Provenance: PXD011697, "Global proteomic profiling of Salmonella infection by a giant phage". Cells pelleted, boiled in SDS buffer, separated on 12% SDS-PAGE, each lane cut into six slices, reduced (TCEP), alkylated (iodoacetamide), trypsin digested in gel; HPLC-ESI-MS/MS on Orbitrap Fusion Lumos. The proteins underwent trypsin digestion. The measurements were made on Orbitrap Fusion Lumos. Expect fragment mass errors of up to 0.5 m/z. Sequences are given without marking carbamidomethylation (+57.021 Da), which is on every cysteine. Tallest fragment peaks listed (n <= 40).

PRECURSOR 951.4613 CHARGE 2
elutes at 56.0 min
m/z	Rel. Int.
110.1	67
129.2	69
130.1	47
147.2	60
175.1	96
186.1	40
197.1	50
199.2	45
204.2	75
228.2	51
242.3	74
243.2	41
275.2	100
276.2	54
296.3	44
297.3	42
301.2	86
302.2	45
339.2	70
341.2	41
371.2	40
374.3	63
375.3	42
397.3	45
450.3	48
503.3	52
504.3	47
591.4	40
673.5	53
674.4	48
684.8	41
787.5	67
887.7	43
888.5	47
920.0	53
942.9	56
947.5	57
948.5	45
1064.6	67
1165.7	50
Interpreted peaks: 175.1 y1, 591.4 y5, 787.5 y7, 947.5 y8, 450.3 b4-H2O, 199.2 a2
Sequence: EPLQGETTVCPVSESLR 90%
Calculated monoisotopic mass: 1900.9200 Da | Error: -6.3 ppm | Bond coverage: 4 of 16 | Neutral mass: 1900.908 Da | Stretches of unproven order: E1-V9, P11-V12, S13-L16